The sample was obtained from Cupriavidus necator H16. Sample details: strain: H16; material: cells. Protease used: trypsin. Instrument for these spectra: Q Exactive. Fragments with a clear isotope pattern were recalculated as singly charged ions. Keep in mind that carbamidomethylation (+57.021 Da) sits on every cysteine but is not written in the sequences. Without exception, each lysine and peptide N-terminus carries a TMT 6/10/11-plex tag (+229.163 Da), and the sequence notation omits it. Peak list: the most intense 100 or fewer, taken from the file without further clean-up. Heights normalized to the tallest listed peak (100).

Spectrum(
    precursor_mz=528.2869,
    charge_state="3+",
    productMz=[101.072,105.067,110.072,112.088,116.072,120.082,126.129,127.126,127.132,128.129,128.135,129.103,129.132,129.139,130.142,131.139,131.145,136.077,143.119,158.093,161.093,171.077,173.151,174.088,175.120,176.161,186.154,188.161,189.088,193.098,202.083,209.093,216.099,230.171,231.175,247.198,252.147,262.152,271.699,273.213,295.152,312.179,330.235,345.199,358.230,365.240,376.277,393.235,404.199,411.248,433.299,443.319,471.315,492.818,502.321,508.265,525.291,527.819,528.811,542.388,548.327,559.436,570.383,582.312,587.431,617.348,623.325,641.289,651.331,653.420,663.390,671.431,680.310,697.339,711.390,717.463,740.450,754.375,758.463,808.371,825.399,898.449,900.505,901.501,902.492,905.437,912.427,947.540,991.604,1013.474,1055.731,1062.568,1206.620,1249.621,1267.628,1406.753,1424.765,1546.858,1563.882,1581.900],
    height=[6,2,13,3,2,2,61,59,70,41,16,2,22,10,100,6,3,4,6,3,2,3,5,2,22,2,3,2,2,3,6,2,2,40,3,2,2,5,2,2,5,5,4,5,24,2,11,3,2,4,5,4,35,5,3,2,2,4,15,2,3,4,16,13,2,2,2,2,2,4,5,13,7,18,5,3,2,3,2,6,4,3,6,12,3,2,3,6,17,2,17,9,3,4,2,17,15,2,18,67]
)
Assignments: y1+ 175.120; y2+ 312.179; y3+ 411.248; y4+ 525.291; y5+ 582.312; y6+ 697.339; y7+ 825.399; y8+ 912.427; y9+ 1013.474; b1+ 358.230; b2+ 471.315; b3+ 570.383; b4+ 671.431; b5+ 758.463; y1-NH3+ 158.093; y2-NH3+ 295.152; y3-H2O+ 393.235; y4-NH3+ 508.265; y6-NH3+ 680.310; y7-NH3+ 808.371; b4-H2O+ 653.420; b5-H2O+ 740.450; a1+ 330.235; a2+ 443.319; a3+ 542.388; Imm-Q 101.072; Imm-H 110.072; Imm-R-NH3 112.088; whole tag 230.171; reporter 126.129; reporter 127.126; reporter 127.132; reporter 128.129; reporter 128.135; reporter 129.132; reporter 129.139; reporter 130.142; reporter 131.139; reporter 131.145; whole tag 13C 231.175
Leading candidate: QLVTSQN[Deamidated]GNVHR, confident, 99%
Molecular formula: C63[13C]4H112N21[15N]O22; Monoisotopic mass: 1581.8426 Da; Precursor error: -2.4 ppm; Explained intensity: 66%; Protein match: Small ribosomal subunit protein bS6 (rpsF, Q0K9E5); Residues: 27-38; Protein's organism: Cupriavidus necator; Stretches of unproven order: none